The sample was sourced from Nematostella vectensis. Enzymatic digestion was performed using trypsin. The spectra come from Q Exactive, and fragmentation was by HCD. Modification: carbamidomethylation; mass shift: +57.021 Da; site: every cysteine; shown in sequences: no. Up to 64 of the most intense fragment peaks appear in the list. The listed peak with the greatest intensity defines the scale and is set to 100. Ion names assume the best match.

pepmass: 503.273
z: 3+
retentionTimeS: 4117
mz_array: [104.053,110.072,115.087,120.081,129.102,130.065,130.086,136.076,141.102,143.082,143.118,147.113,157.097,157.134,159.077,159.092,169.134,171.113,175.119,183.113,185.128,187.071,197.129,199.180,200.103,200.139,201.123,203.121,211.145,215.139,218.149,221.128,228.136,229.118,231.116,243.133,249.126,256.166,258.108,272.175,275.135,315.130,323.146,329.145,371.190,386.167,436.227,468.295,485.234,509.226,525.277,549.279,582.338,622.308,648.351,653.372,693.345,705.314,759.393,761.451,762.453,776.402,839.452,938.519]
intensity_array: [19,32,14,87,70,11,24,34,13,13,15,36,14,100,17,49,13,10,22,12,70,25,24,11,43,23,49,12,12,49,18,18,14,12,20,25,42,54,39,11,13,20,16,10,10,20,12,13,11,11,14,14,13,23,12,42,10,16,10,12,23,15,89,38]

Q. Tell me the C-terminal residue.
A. The residue is lysine (K).

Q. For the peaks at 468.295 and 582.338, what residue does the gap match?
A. The gap is 114.043, which matches asparagine (N), residue mass 114.043.

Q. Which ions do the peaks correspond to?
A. 157.134: a2; 839.452: y7; 185.128: b2; 129.102: y1-H2O; 256.166: b3; 159.092: imm W; 201.123: y2-NH3; 653.372: y6; 258.108: internal AAD; 938.519: y8; 147.113: y1; 110.072: imm H; 130.086: y1-NH3; 200.139: y2-H2O; 315.130: internal DAQ; 386.167: internal ADAQ; 218.149: y2; 323.146: internal ANH; 525.277: y9-NH3++; 468.295: y4; 582.338: y5; 436.227: internal ANHI; 509.226: internal WANH; 329.145: internal AADA; 371.190: b4

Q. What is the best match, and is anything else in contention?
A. LAADAQVWANHIAK - 99%

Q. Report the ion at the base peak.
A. For m/z 157.134, the assignment is a2: the first 2 residues (LA), charge 1+, minus CO.

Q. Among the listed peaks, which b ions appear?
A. b2, b3 and b4.

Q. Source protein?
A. SCP domain-containing protein (NEMVEDRAFT_v1g196778, A7RGC8), residues 30 to 43.